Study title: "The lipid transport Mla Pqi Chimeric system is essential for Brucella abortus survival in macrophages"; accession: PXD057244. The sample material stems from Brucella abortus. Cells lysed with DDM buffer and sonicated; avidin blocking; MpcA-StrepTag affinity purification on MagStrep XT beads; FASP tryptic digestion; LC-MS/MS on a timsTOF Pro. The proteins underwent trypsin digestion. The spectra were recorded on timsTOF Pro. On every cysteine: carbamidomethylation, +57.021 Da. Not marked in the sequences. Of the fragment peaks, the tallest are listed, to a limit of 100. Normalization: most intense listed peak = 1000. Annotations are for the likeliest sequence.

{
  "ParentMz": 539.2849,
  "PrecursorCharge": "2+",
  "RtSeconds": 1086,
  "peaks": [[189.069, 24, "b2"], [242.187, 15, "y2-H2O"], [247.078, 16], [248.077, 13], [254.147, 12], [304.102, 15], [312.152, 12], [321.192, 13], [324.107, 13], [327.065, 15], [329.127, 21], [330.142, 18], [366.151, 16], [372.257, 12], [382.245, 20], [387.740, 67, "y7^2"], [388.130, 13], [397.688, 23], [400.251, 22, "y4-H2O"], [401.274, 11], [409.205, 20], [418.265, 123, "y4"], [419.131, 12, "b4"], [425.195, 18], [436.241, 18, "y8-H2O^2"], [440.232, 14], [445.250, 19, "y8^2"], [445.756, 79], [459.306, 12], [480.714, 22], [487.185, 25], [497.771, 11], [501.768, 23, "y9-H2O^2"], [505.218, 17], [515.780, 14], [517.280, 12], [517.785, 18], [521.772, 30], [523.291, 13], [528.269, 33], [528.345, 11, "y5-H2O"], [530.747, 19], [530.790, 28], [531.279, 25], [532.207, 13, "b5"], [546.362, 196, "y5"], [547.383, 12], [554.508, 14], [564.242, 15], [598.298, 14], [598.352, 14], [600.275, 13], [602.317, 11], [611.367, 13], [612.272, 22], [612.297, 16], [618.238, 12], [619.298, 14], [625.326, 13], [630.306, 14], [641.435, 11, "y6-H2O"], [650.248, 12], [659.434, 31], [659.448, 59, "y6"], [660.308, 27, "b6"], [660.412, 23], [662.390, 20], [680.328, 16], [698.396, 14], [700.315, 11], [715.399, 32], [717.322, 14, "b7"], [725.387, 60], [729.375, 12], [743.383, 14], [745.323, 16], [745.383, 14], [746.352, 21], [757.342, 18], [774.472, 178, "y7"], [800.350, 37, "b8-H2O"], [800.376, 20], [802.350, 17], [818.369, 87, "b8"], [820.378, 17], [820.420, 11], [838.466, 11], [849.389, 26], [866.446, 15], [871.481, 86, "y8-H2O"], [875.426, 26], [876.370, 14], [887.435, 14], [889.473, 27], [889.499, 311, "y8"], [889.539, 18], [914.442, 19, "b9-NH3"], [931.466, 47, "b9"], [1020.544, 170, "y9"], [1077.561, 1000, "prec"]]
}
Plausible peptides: {"GMDDIKGTIK": "99%"}
Modified residues: none; Formula: C45H80N12O16S; Error: +1.5 ppm; Intensity explained: 65%; Cleavages seen: 9 of 9; From protein: Succinate dehydrogenase iron-sulfur subunit (sdhB, Q57AZ5)